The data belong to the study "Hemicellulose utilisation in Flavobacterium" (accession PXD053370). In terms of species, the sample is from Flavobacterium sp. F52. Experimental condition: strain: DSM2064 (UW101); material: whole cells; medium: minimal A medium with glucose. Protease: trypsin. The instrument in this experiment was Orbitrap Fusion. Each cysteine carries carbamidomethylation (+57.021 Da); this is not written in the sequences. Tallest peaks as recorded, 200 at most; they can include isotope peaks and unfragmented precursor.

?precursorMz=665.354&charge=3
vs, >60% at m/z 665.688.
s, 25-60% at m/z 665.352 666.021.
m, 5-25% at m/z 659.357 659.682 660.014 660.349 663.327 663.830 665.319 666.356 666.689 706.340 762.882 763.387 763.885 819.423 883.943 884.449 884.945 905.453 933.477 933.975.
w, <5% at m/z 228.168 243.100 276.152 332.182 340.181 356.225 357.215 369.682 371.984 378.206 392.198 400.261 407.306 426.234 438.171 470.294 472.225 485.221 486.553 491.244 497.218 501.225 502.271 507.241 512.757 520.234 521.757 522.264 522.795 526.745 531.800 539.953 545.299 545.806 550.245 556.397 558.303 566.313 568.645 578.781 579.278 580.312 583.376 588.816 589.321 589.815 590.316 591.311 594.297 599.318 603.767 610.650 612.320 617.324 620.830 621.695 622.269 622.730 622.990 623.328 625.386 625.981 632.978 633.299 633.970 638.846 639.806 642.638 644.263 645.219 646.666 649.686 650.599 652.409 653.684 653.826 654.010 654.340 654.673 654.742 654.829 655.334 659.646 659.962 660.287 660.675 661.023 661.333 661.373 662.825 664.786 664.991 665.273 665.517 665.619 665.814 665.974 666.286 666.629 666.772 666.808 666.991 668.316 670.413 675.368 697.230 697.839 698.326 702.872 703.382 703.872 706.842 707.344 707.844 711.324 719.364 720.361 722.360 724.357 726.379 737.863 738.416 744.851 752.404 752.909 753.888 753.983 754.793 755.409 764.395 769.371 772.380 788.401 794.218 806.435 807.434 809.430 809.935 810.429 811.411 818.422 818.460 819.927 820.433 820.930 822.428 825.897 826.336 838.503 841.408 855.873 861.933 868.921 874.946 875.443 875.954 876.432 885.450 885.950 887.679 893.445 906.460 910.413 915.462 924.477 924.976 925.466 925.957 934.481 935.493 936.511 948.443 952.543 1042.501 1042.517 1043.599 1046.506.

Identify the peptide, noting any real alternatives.
  KVEILSPANHSVEVNTEK, 0.99

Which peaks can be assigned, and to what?
228.168  b2
276.152  y2
340.181  b3-NH3
357.215  b3
470.294  b4
491.244  y4
512.757  y9-H2O++
521.757  y9++
522.264  y9++ isotope
545.299  b10++
545.806  b10++ isotope
578.781  y10++
579.278  y10++ isotope
580.312  b11-NH3++
583.376  b5
588.816  b11++
589.321  b11++ isotope
590.316  y5
652.409  b6-H2O
653.826  y12-H2O++
659.357  precursor-H2O+++
659.682  precursor-NH3+++
660.014  precursor-NH3+++ isotope
660.349  precursor-NH3+++ 2nd isotope
662.825  y12++
663.327  y12++ isotope
663.830  y12++ 2nd isotope
665.352  precursor+++
665.688  precursor+++ isotope
666.021  precursor+++ 2nd isotope
666.356  precursor+++ 3rd isotope
670.413  b6
697.839  y13-NH3++
702.872  b13++
706.340  y13++
706.842  y13++ isotope
707.344  y13++ 2nd isotope
707.844  y13++ 3rd isotope
719.364  y6
752.404  b14++
752.909  b14++ isotope
753.888  y14-H2O++
762.882  y14++
763.387  y14++ isotope
763.885  y14++ 2nd isotope
809.430  b15++
809.935  b15++ isotope
818.422  y7
819.423  y15++
819.927  y15++ isotope
820.433  y15++ 2nd isotope
820.930  y15++ 3rd isotope
838.503  b8
874.946  y16-H2O++
875.443  y16-H2O++ isotope
883.943  y16++
884.449  y16++ isotope
884.945  y16++ 2nd isotope
885.450  y16++ 3rd isotope
905.453  y8
906.460  y8 isotope
915.462  b17-H2O++
924.477  b17++
924.976  b17++ isotope
933.477  y17++
933.975  y17++ isotope
934.481  y17++ 2nd isotope
952.543  b9
1042.517  y9

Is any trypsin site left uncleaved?
Missed after K1; count 1.

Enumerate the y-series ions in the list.
y2, y4, y5, y6, y7, y8, y9, y10, y12, y13, y14, y15, y16 and y17.

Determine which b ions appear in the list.
b2, b3, b4, b5, b6, b8, b9, b10, b11, b13, b14, b15 and b17.